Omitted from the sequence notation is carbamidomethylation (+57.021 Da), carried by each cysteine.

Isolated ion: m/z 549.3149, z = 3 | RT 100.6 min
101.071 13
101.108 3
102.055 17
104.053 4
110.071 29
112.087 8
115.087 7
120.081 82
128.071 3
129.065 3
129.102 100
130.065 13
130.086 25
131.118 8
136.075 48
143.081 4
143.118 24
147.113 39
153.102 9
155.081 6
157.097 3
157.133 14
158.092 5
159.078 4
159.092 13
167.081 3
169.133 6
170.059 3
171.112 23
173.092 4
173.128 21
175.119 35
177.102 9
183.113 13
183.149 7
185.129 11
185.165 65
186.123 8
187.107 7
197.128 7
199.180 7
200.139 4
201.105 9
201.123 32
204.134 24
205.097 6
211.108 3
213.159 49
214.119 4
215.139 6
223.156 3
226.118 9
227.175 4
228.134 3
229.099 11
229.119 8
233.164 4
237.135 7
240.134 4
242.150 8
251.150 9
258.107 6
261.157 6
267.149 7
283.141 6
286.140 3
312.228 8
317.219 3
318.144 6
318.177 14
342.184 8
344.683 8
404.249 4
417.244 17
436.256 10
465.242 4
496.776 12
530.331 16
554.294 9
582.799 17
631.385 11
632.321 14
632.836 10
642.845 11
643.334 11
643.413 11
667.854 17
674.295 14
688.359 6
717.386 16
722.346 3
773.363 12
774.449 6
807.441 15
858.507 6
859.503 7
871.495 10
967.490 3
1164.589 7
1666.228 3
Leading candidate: VLVAVGN[Deamidated]GKGAAGFSIGK
Match confidence: very strong, 99%
PTMs: deamidation on N7
Theoretical neutral mass: 1644.9199 Da
Mass error: +1.8 ppm
Matched intensity: 40%
Backbone bonds with an ion: 10 of 17
Species: Homo sapiens
Neutral mass: 1644.923 Da
Annotation: immonium K 101.108, immonium F 120.081, y1-H2O 129.102, y1-NH3 130.086, y1 147.113, a2 185.165, y2-H2O 186.123, y2-NH3 187.107, y2 204.134, b2 213.159, internal AVG 228.134, b3 312.228, y3 317.219, y4 404.249, y11^2+ 496.776, y12^2+ 554.294, y13^2+ 582.799, y15^2+ 667.854, y16^2+ 717.386, y9 807.441, y13 1164.589

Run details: Organism: Homo sapiens. Conditions of this sample: strain: primary erythroid progenitor (CFU-E) cells; material: whole cell lysate; clinical group: healthy donor; treatment: unstimulated, growth factor deprived; method: label-free LC-MS/MS, Q Exactive. The proteins were cleaved with trypsin. Fragmentation was carried out by HCD.